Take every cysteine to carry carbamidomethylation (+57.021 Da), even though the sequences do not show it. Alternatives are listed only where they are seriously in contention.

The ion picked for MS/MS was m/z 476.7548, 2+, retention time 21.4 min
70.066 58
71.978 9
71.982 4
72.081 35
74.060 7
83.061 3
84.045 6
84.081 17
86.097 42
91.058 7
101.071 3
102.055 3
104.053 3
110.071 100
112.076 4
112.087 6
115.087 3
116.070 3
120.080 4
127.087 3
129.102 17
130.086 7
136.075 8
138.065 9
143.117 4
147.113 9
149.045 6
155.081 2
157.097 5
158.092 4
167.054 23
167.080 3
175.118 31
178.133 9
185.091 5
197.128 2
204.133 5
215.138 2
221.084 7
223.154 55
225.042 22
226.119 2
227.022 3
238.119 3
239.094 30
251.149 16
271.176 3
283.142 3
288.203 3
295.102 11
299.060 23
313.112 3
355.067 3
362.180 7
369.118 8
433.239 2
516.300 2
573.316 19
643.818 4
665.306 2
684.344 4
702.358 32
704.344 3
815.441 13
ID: HIEGPMLR
Probability: 0.99
Modifications: none | Molecular formula: C41H69N13O11S | Theoretical neutral mass: 951.4960 Da | Precursor error: -1.0 ppm | Explained intensity: 55% | Taxon: Nitrospira moscoviensis | Stretches of unproven order: P5-M6
Ion assignments:
m/z 110.071: imm. H
m/z 70.066: imm. P
m/z 223.154: a2
m/z 86.097: imm. L/I
m/z 702.358: y6
m/z 175.118: y1
m/z 573.316: y5
m/z 251.149: b2
m/z 815.441: y7
m/z 362.180: b3-H2O
m/z 112.087: imm. R-NH3
m/z 84.045: imm. E-H2O
m/z 158.092: y1-NH3
m/z 684.344: y6-H2O
m/z 127.087: GP-CO internal
m/z 271.176: y2-NH3
m/z 288.203: y2
m/z 104.053: imm. M
m/z 102.055: imm. E
m/z 155.081: GP internal
m/z 516.300: y4
m/z 665.306: b6

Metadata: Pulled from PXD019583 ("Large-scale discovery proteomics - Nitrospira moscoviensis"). The sample derives from Nitrospira moscoviensis. Recorded for this sample: run type: fraction series; strain: M-1; genome: NZ_CP011801.1; material: cells; medium: NOB mineral salts medium with nitrite; setting: membrane bioreactor, steady state; extract: soluble protein fraction, high pH reversed-phase fractionated; fraction: high pH fraction 3. Digestion: trypsin. Instrument for these spectra: Q Exactive.